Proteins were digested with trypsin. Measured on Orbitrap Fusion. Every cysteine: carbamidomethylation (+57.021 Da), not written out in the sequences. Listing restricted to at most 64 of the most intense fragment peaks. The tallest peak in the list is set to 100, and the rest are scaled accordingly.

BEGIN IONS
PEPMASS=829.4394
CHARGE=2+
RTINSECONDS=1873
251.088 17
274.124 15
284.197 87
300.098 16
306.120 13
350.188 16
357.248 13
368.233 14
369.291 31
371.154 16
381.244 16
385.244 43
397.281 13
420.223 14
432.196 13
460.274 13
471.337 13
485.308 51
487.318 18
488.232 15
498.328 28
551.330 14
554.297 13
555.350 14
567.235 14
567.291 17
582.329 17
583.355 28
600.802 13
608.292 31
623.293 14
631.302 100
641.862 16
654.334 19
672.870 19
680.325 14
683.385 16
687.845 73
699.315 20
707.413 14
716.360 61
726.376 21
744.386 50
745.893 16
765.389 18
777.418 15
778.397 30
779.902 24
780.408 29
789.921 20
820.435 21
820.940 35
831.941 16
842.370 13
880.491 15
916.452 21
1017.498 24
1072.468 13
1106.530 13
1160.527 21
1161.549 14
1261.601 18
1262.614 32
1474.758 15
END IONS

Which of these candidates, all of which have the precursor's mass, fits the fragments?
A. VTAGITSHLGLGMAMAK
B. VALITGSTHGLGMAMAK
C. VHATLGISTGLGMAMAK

B. How many b and y ions does each candidate match? 5 for A, 13 for B and 5 for C.

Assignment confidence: high, 99%
Marked peaks:
420.223: y4
608.292: y6
778.397: y8
1261.601: y13
631.302: y13++
687.845: y14++
744.386: y15++
779.902: y16++
284.197: b3
397.281: b4
498.328: b5
555.350: b6
880.491: b9
820.435: p-H2O++
820.940: p-NH3++
385.244: internal-LITG
780.408: y16++ M+1